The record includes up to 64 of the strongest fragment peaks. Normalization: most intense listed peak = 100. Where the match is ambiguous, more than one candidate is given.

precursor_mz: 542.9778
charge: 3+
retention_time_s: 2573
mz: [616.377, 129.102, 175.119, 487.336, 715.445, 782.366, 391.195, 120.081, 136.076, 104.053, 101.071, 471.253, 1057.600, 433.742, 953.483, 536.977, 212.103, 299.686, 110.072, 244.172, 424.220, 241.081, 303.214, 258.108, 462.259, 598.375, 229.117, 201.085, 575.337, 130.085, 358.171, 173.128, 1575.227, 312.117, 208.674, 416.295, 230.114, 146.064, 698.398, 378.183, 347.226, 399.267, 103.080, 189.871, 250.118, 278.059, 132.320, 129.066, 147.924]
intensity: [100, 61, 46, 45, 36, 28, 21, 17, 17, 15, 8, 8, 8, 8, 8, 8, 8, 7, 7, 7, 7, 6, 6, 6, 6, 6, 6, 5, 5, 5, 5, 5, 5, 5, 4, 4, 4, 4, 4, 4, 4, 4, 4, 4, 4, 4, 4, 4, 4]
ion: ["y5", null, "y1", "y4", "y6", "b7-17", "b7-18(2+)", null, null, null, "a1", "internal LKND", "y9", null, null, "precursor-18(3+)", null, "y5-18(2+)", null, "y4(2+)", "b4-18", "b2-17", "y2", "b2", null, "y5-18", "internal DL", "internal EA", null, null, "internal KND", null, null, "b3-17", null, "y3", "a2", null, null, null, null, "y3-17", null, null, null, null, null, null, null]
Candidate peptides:
#1 QEALKNDLVEALKR, high
Molecular formula: C70H123N21O23
Calculated mass: 1625.9101 Da
Error: +0.9 ppm
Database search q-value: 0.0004
Source protein: F-actin-capping protein subunit beta (CAPZB, P47756)
Protein positions: 255-268
Order taken from the database: Q1-E2, A3-K5, N6-L8

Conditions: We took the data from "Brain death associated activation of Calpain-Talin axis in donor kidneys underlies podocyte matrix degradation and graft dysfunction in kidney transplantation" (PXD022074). Material from Homo sapiens was analysed. Experimental condition: run type: fraction series; material: kidney cortex biopsy, pooled; fraction: gel slice 17. The digesting enzyme was trypsin. Source instrument: Q Exactive HF.